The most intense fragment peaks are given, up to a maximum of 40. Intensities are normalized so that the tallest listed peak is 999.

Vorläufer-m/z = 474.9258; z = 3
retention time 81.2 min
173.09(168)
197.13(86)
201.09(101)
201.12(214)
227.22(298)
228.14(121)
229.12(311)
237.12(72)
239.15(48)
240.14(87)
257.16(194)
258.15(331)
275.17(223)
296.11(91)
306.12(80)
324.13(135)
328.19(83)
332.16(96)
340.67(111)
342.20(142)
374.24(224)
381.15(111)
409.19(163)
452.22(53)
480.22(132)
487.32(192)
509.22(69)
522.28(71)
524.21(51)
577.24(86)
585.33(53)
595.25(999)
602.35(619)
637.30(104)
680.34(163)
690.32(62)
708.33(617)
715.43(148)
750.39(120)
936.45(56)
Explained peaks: 275.17 is y2, 374.24 is y3, 487.32 is y4, 602.35 is y5, 715.43 is y6, 324.13 is b3, 381.15 is b4, 480.22 is b5, 595.25 is b6, 708.33 is b7, 936.45 is b9, 257.16 is y2-18, 258.15 is y2-17, 585.33 is y5-17, 306.12 is b3-18, 577.24 is b6-18, 690.32 is b7-18, 452.22 is a5, 680.34 is a7, 201.12 is internal DI-28, 228.14 is internal VQ, 229.12 is internal DI, 328.19 is internal VDI, 342.20 is internal DIL, 409.19 is internal DHGV
Proposed peptides:
1. ADHGVDILDLVQK | 0.99
Precursor error: +2.9 ppm
Explained intensity: 78%
Bonds covered: 9 of 12
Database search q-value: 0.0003
Protein: Protein arginine N-methyltransferase 3 (prmt3, Q566T5)
Location: 58-70
Species: Danio rerio
Residues the ladder does not order: A1-H3, Q12-K13

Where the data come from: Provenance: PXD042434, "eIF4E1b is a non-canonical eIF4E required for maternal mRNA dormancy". Sample origin: Danio rerio. Enzymatic digestion was performed using trypsin. Fragmented using HCD.